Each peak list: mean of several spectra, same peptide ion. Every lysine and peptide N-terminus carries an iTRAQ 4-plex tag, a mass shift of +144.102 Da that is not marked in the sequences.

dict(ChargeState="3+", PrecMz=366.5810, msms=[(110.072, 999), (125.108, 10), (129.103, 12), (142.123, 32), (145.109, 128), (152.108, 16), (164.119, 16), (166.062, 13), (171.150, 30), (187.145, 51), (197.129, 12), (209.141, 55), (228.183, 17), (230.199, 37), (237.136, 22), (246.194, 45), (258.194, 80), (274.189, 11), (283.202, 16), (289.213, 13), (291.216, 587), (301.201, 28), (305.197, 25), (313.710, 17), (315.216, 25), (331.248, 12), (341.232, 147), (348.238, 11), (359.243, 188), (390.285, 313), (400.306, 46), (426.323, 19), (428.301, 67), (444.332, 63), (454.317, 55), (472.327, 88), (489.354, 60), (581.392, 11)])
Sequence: LTIHVVK (high)
PTMs: only the fixed ones
Chemical formula: C46[13C]6H92N12[15N]2O11
Share of listed intensity explained: 85%
Stretches of unproven order: none
Annotation: 110.072 -> imm. H; 291.216 -> y1; 390.285 -> y2; 359.243 -> b2; 341.232 -> b2-H2O; 145.109 -> tag ion; 472.327 -> b3; 258.194 -> b1; 444.332 -> a3; 489.354 -> y3; 454.317 -> b3-H2O; 209.141 -> internal HV-CO; 230.199 -> a1; 305.197 -> b4^2; 237.136 -> internal HV; 313.710 -> y4^2; 331.248 -> a2; 274.189 -> y1-NH3

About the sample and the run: Biological source: Plasmodium falciparum. Tandem mass spectra were obtained by HCD.